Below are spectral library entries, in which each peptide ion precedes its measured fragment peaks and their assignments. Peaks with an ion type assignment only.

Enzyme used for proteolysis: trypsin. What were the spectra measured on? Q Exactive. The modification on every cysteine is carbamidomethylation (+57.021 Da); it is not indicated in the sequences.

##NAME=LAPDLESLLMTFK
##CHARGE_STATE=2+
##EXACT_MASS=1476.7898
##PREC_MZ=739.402
120.081 / 35 = immonium F
157.133 / 42 = a2
294.182 / 30 = y2
326.171 / 46 = int. PDL
395.229 / 44 = y3
455.213 / 38 = int. PDLE
526.270 / 49 = y4
639.356 / 42 = y5
752.437 / 22 = y6
839.469 / 100 = y7
968.513 / 96 = y8
1081.595 / 85 = y9
1196.625 / 88 = y10
1293.675 / 86 = y11
//
Match confidence: 99%

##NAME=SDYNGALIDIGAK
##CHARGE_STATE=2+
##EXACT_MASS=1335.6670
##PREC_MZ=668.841
129.102 / 17 = y1-H2O
130.085 / 5 = y1-NH3
136.075 / 100 = immonium Y
147.113 / 11 = y1
172.073 / 4 = int. NG
175.072 / 9 = a2
199.181 / 8 = int. LI-CO
201.123 / 4 = y2-NH3
203.067 / 12 = b2
218.150 / 4 = y2
227.175 / 4 = int. LI
242.150 / 6 = int. GAL
243.109 / 7 = int. NGA
251.102 / 7 = int. DY-CO
275.172 / 24 = y3
278.114 / 11 = int. YN
279.097 / 3 = int. DY
286.140 / 3 = int. DIG
335.135 / 4 = int. YNG
342.202 / 6 = int. LID
357.177 / 7 = int. DIGA
366.129 / 4 = b3
388.255 / 29 = y4
503.283 / 25 = y5
520.168 / 3 = b5-NH3
591.204 / 4 = b6-NH3
616.367 / 26 = y6
729.450 / 29 = y7
800.488 / 10 = y8
857.509 / 30 = y9
954.525 / 5 = y10-NH3
971.553 / 13 = y10
//
Match confidence: 99%

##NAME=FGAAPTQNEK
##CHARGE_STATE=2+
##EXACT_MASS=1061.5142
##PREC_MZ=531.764
84.045 / 19 = immonium E-H2O
84.081 / 46 = immonium K-NH3
102.055 / 14 = immonium E
120.081 / 99 = immonium F
147.113 / 29 = y1
177.102 / 16 = a2
205.098 / 100 = b2
276.135 / 76 = b3
390.197 / 14 = y3
570.252 / 13 = int. PTQNE
619.305 / 11 = y5
716.357 / 95 = y6
787.394 / 16 = y7
915.451 / 12 = y9
//
Match confidence: 99%